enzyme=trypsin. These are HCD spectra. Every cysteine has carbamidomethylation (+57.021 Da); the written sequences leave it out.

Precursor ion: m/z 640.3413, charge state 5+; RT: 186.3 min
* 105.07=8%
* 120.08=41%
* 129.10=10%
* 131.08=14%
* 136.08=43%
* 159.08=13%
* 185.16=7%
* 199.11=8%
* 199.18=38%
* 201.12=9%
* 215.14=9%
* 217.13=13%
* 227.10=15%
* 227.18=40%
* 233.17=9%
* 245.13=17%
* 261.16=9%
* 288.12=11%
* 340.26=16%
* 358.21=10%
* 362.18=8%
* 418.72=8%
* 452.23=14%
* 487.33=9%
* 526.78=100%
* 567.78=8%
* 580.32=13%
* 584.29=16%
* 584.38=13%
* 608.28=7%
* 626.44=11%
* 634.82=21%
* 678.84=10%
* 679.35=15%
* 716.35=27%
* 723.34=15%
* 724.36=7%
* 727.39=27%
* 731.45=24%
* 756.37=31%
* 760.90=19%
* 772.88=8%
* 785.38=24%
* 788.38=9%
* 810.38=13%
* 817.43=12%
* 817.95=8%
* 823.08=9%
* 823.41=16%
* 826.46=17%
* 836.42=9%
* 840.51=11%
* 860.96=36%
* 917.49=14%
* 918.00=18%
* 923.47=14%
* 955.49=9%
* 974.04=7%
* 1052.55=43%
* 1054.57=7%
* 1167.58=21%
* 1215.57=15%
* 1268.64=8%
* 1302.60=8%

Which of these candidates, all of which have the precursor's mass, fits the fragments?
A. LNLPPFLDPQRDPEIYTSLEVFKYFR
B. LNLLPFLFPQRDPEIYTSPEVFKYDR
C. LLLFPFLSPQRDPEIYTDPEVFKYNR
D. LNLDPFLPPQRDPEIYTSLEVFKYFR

Candidate C.

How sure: secure
Fragment matches: {"y3": 452.23, "y4": 580.32, "y5": 727.39, "y6": 826.46, "y7": 955.49, "y8": 1052.55, "y8(2+)": 526.78, "y9": 1167.58, "y9(2+)": 584.29, "y10(2+)": 634.82, "y11(2+)": 716.35, "y12(2+)": 772.88, "y18(3+)": 756.37, "y19(3+)": 785.38, "y20(3+)": 823.08, "b2": 227.18, "b3": 340.26, "b4": 487.33, "b5": 584.38, "b6": 731.45, "a2": 199.18, "int(PE-CO)": 199.11, "int(LS)": 201.12, "int(FP-CO)": 217.13, "int(PE)": 227.10, "int(LF-CO)": 233.17, "int(FP)": 245.13, "int(LF)": 261.16, "int(LFP)": 358.21, "int(PQRDPE)": 723.34, "F immonium": 120.08, "Y immonium": 136.08, "y20(3+) isotope": 823.41}